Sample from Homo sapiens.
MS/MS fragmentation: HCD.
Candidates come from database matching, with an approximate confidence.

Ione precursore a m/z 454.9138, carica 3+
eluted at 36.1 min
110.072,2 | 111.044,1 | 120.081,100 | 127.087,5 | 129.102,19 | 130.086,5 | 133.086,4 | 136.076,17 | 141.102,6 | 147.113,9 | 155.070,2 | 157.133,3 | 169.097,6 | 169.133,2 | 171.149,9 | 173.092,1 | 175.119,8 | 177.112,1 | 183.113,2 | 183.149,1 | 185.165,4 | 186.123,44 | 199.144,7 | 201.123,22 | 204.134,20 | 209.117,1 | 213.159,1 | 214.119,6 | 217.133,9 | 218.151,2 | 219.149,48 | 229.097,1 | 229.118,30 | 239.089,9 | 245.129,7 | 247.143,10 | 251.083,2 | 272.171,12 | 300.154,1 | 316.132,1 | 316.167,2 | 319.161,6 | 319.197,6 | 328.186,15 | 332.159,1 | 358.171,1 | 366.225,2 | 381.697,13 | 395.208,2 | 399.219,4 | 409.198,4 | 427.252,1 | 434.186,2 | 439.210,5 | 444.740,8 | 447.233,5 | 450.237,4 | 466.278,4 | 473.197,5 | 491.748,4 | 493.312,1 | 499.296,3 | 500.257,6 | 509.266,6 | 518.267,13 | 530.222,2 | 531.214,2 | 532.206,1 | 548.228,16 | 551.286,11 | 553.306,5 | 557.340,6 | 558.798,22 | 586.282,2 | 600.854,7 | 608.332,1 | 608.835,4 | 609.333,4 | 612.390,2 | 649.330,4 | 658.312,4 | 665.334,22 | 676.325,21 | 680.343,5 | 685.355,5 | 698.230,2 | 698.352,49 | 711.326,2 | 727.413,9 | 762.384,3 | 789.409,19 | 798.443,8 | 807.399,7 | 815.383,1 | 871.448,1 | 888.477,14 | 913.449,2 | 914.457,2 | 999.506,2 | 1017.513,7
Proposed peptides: {"FVVEVIKNDDGK": "99%"}
Calculated mass: 1361.7191 Da
Share of listed intensity explained: 50%
From protein: Complement component 1 Q subcomponent-binding protein, mitochondrial (C1QBP, Q07021)
Taxon: Homo sapiens
What each peak is: F immonium (120.08), y1-18 (129.10), y1-17 (130.09), y1 (147.11), y2-18 (186.12), y2 (204.13), a2 (219.15), b2 (247.14), y3 (319.16), internal-VVE (328.19), internal-KND (358.17), y7(2+) (395.21), internal-VVEV (427.25), y4 (434.19), y8(2+) (444.74), internal-KNDD (473.20), y9-18(2+) (500.26), y9(2+) (509.27), y5-18 (530.22), y5 (548.23), y10(2+) (558.80), y11(2+) (608.33), y6-18 (658.31), y6 (676.33), y7 (789.41), y8-17 (871.45), y8 (888.48), y9-18 (999.51), y9 (1017.51)